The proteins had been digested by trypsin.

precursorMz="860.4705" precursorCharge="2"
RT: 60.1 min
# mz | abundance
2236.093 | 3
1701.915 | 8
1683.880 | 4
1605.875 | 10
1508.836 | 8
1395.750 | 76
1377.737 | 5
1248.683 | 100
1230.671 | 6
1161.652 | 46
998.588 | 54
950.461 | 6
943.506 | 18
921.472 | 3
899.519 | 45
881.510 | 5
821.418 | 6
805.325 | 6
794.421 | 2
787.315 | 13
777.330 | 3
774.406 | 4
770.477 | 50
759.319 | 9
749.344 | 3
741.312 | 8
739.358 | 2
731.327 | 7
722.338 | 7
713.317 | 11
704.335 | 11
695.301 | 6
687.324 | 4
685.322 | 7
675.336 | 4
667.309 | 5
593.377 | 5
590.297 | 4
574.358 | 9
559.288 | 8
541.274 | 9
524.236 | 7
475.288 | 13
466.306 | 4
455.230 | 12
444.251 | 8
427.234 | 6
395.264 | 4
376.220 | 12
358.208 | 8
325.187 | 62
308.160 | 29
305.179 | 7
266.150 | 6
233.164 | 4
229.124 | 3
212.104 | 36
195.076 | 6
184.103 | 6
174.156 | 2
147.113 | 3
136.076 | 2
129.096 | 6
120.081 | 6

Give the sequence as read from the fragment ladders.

Since the precursor at m/z 860.4705 has charge 2+, its neutral mass is 1718.926 Da.

From a start of water plus a proton (19.018), the y ions read from the C-terminal end:
y1 147.113: +128.095 = K
y3 305.179: +158.066 = possibly A + S, or G + T (order not shown)
y4 376.220: +71.041 = A
y5 475.288: +99.068 = V
y6 574.358: +99.070 = V
y8 770.477: +196.119 = possibly P + V (order not shown)
y9 899.519: +129.042 = E
y10 998.588: +99.069 = V
y11 1161.652: +163.064 = Y
y12 1248.683: +87.031 = S
y13 1395.750: +147.067 = F
y14 1508.836: +113.086 = L/I
y15 1605.875: +97.039 = P
From the end of the y ladder to the whole peptide (MH+): 114.06 = N

b fragments, read from the N-terminus, starting with one proton (1.007):
b2 212.104: +211.097 = possibly N + P (order not shown)
b3 325.187: +113.083 = L/I
b5 559.288: +234.101 = possibly A + Y, or F + S, or H + P (order not shown)
b7 821.418: +262.130 = possibly V + Y (order not shown)
b8 950.461: +129.043 = E

Reading, N- to C-terminus: NPLFSYVE<196.119>VVA<158.066>K (unresolved stretches are given as masses). Mass does not tell L from I, so L stands for either.

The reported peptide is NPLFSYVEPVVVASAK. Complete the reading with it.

PV weighs 196.121, for the gap of 196.119.
SA weighs 158.069, for the gap of 158.066.
Whole peptide: calculated 1718.924 Da, measured 1718.926.

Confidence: 0.99
What each peak is: {"immonium F": 120.081, "immonium Y": 136.076, "y1": 147.113, "b2-NH3": 195.076, "b2": 212.104, "y3": 305.179, "b3-NH3": 308.160, "b3": 325.187, "y4-H2O": 358.208, "y4": 376.220, "PVVV internal": 395.264, "b4-NH3": 455.230, "y5": 475.288, "b5-H2O": 541.274, "b5": 559.288, "y6": 574.358, "b6-H2O": 704.335, "y8": 770.477, "b7": 821.418, "y9-H2O": 881.510, "y9": 899.519, "b8": 950.461, "y10": 998.588, "y11": 1161.652, "y12-H2O": 1230.671, "y12": 1248.683, "y13-H2O": 1377.737, "y13": 1395.750, "y14": 1508.836, "y15": 1605.875}